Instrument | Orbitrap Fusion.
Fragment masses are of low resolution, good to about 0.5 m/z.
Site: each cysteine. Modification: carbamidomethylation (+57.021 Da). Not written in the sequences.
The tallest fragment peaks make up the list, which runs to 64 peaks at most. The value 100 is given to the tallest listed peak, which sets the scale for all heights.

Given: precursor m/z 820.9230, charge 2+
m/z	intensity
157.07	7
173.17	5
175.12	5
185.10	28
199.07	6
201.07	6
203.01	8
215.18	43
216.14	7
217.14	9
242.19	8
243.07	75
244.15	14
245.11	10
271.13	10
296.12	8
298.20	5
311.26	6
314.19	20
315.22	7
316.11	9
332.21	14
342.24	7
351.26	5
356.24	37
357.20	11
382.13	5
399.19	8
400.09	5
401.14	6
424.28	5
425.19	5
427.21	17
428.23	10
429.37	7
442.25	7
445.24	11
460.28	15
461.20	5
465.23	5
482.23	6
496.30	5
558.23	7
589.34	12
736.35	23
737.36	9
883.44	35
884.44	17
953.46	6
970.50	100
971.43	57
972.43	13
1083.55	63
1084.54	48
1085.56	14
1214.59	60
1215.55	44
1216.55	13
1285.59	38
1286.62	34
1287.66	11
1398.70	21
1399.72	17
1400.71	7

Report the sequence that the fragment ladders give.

Neutral mass 1639.831 Da (precursor m/z 820.9230, 2+).

y ladder as read from the C-terminus, with water plus a proton (19.018) as the base:
y(n) 185.10: +166.08 = an open gap
y(n) 332.21: +147.11 = F
y(n) 460.28: +128.07 = K/Q
y(n) 589.34: +129.06 = E
y(n) 736.35: +147.01 = F
y(n) 883.44: +147.09 = F
y(n) 970.50: +87.06 = S
y(n) 1083.55: +113.05 = L/I
y(n) 1214.59: +131.04 = M
y(n) 1285.59: +71.00 = A
y(n) 1398.70: +113.11 = L/I
From the end of the y ladder to the whole peptide (MH+): 242.14 = a gap (could be E + L/I, or K/Q + N, in either order)

With a proton (1.007) as the starting point, the b ladder from the N-terminus reads:
b2 243.07: +242.06 = a gap (could be E + L/I, or K/Q + N, in either order)
b3 356.24: +113.17 = L/I
b4 427.21: +70.97 = A
b5 558.23: +131.02 = M

Putting the steps together: [gap 242.06]LAMLSFFE(K/Q)F[gap 166.08]. This is not a full sequence. I and L are not distinguished.

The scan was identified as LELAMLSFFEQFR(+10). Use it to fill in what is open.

Gap 242.06 -> LE (242.127)
Gap 166.08 -> R(+10) (166.109)
The peptide's calculated mass is 1639.831 Da.

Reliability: very strong
Identified fragments: 185.10 = y1 | 332.21 = y2 | 460.28 = y3 | 589.34 = y4 | 736.35 = y5 | 883.44 = y6 | 970.50 = y7 | 1083.55 = y8 | 1214.59 = y9 | 1285.59 = y10 | 1398.70 = y11 | 243.07 = b2 | 356.24 = b3 | 427.21 = b4 | 558.23 = b5 | 314.19 = y2-H2O | 953.46 = y7-NH3 | 215.18 = a2 | 399.19 = a4 | 357.20 = b3 13C | 461.20 = y3 13C | 737.36 = y5 13C | 884.44 = y6 13C | 971.43 = y7 13C | 1084.54 = y8 13C | 1215.55 = y9 13C | 1286.62 = y10 13C | 1399.72 = y11 13C